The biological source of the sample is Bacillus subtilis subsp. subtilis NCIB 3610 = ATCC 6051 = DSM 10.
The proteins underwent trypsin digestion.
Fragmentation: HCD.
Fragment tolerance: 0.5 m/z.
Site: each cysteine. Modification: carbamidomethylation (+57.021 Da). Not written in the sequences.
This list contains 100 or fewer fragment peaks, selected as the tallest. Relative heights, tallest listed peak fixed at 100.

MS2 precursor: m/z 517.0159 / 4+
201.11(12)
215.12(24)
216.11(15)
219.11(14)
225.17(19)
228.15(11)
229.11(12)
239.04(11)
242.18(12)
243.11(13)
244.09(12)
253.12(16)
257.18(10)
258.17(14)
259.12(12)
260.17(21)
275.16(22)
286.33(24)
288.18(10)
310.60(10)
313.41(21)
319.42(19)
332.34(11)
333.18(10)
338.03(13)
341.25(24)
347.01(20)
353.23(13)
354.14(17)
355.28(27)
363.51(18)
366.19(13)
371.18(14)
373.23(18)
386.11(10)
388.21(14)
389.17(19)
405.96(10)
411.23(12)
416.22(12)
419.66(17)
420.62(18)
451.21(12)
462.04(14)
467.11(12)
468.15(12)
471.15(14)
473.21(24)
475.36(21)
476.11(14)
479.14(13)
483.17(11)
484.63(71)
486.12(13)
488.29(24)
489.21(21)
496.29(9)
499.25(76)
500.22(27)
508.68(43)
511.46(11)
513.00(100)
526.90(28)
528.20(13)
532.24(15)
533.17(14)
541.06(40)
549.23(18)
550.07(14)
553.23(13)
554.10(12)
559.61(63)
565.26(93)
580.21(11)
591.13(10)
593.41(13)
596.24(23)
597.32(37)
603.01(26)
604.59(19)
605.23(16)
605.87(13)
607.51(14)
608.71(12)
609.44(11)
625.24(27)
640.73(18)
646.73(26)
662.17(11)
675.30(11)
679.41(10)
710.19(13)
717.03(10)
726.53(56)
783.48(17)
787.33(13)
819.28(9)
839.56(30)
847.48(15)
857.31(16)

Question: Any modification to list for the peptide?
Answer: None.

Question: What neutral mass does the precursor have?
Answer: By the relation M = (m/z − 1.00728) × 4, M is 2064.034 Da.

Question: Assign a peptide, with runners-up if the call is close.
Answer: KLNESHEELQMTHDLLK 0.99

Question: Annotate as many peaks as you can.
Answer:
y2 260.17
y3 373.23
y4 488.29
y5 625.24
y6 726.53
y7 857.31
b8^2+ 484.63
b9^2+ 541.06
b14^3+ 565.26
b2 or y2-H2O 242.18